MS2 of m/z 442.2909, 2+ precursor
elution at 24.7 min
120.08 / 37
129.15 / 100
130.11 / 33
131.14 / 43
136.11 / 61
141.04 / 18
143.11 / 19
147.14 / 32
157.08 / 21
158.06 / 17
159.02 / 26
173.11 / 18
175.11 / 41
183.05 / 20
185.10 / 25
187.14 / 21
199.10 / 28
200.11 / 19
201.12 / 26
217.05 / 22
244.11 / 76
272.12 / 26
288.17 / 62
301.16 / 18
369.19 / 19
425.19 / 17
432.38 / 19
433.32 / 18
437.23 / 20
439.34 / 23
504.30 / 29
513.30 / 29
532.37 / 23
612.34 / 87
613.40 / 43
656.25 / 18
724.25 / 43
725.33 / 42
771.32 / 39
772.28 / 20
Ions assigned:
- y1, 147.14
- y4, 513.30
- y5, 612.34
- b1, 159.02
- b2, 272.12
- b6²⁺, 369.19
- y1-H2O, 129.15
- a1, 131.14
- y2 or a2, 244.11
- y5 13C, 613.40
Candidate: [+57.0215]-TLVLRPK
Est. probability: 0.85
Monoisotopic mass: 882.5651 Da
Intensity explained: 37%
Cleavages seen: 4 of 6
Species: Exaiptasia diaphana
Order not shown by the fragments: L4-P6

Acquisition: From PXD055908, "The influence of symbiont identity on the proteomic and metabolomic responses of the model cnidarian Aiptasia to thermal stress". This one is from Exaiptasia diaphana. The sample: material: host tissue fraction (symbionts removed). Cleavage enzyme: trypsin. Instrument used: Orbitrap Fusion Lumos. Fragmentation used: HCD. Fragment tolerance: 0.5 m/z.